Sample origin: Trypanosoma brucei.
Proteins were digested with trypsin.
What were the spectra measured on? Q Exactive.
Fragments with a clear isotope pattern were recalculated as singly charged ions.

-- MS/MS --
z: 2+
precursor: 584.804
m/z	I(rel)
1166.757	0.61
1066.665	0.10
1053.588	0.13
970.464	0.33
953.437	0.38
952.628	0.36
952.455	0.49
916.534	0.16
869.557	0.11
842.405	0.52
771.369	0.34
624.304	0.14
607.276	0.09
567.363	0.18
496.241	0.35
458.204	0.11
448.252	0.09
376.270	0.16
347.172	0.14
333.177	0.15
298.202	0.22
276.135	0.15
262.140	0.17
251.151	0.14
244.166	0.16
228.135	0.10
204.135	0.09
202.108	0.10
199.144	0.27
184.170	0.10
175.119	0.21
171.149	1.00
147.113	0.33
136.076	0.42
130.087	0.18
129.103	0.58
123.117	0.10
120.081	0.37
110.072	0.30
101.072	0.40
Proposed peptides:
  VVQAFQYADK, 99%
Elemental formula: C54H81N13O16
Calculated mass: 1167.5924 Da
Bond coverage: 8 of 9
From protein: thioredoxin-dependent peroxiredoxin (Tb08.26N11.460, D6XKT6)
Protein's organism: Trypanosoma brucei
Residues the ladder does not order: none
Peak labels:
ion	m/z
a2	171.149
y1-H2O	129.103
y7	842.405
y8-H2O	952.455
imm Y	136.076
imm Q	101.072
y8-NH3	953.437
imm F	120.081
y4	496.241
y6	771.369
y1	147.113
y8	970.464
b2	199.144
y1-NH3	130.087
y2	262.140
int FQ	276.135
y3	333.177
int QAF	347.172
y5	624.304
int VQ	228.135
y5-NH3	607.276